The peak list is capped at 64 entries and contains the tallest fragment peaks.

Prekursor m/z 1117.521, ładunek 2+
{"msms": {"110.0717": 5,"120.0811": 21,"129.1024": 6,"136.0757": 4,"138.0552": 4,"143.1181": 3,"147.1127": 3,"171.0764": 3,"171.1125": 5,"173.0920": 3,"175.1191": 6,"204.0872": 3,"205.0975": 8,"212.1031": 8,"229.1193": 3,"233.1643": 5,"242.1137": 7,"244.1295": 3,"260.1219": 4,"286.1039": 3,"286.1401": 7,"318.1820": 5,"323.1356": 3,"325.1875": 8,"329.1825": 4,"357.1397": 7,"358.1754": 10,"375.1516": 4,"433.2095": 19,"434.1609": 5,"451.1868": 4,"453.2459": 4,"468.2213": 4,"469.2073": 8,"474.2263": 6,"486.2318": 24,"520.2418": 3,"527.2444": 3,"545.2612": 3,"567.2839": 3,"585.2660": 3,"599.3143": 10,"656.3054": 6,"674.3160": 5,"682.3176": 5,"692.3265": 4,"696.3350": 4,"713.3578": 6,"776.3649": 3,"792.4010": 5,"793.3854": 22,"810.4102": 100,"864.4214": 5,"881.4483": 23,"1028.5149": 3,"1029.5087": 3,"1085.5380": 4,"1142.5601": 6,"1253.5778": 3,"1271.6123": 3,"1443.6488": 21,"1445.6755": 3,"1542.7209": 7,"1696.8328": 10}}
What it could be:
#1 FGLDSTAVGDEGGFAPNIQNN(-nh3)K	possible, 55%
#2 FGLDSTAVGDEGGFAPNIQN(-nh3)NK	unlikely, 15%
Precursor neutral mass: 2233.027 Da
Peaks accounted for under the best match:
| m/z | ion |
|---|---|
| 120.0811 | immonium F |
| 129.1024 | y1-18 |
| 143.1181 | internal-GL-28 |
| 147.1127 | y1 |
| 171.1125 | internal-GL |
| 173.0920 | internal-TA |
| 205.0975 | b2 |
| 212.1031 | internal-PN |
| 229.1193 | internal-LD |
| 242.1137 | internal-STA-18 |
| 244.1295 | y2 |
| 260.1219 | internal-STA |
| 286.1401 | internal-GLD |
| 318.1820 | b3 |
| 325.1875 | internal-PNI |
| 329.1825 | internal-TAVG |
| 358.1754 | y3 |
| 375.1516 | internal-DSTA |
| 433.2095 | b4 |
| 453.2459 | internal-PNIQ |
| 468.2213 | y4-18 |
| 469.2073 | y4-17 |
| 486.2318 | y4 |
| 520.2418 | b5 |
| 599.3143 | y5 |
| 674.3160 | b7-18 |
| 692.3265 | b7 |
| 696.3350 | y6-17 |
| 713.3578 | y6 |
| 793.3854 | y7-17 |
| 810.4102 | y7 |
| 864.4214 | y8-17 |
| 881.4483 | y8 |
| 1028.5149 | y9 |
| 1085.5380 | y10 |
| 1142.5601 | y11 |
| 1271.6123 | y12 |
| 1443.6488 | y14 |
| 1542.7209 | y15 |

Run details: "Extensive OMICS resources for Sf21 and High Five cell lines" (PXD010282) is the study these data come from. Species listed for the study: Spodoptera frugiperda and Trichoplusia ni. Recorded for this sample: strain: Sf21; material: cells; extract: tryptic peptides, high pH reversed-phase prefractionated; method: MaxQuant Andromeda peak list, HCD FTMS. Enzyme used for proteolysis: trypsin. These are deconvoluted peaks, so an ion of higher charge, the precursor included, can appear at its 1+ m/z.